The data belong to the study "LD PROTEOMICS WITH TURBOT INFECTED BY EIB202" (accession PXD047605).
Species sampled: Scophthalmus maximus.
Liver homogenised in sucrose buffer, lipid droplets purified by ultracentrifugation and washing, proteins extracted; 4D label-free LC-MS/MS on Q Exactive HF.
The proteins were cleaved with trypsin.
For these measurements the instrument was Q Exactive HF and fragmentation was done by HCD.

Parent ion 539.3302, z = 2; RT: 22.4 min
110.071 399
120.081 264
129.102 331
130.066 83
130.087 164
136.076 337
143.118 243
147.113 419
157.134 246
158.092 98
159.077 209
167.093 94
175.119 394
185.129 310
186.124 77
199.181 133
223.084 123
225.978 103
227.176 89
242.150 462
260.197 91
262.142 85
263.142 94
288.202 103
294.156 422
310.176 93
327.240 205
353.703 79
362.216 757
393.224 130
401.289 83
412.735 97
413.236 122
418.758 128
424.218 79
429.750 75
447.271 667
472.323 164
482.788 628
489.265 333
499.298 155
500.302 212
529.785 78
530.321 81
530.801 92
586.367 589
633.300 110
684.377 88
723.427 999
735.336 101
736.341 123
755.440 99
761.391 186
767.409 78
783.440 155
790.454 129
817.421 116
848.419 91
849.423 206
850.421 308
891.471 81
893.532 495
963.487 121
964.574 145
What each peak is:
  175.119 y(1) +R
  288.202 y(2) +L
  401.289 y(3) +I
  472.323 y(4) +A
  586.367 y(5) +N
  723.427 y(6) +H
  362.216 y(6) 2+
  418.758 y(7) 2+ +I
  893.532 y(8) +G
  447.271 y(8) 2+
  964.574 y(9) +A
  482.788 y(9) 2+
  185.129 b(2) +LA
  242.150 b(3) +G
  790.454 b(8)
  158.092 y(1)-NH3
  353.703 y(6)-NH3 2+
  157.134 a(2)
  530.321 precursor-H2O 2+
  199.181 int(IL-CO)
  227.176 int(IL)
  110.071 imm. H
Peptide call: LAGIHNAILR
Estimated confidence: secure
Chemical formula: C48H84N16O12
Calculated mass: 1076.6455 Da
Bonds covered: 9 of 9
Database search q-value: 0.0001
Neutral mass: 1076.646 Da
Residues the ladder does not order: none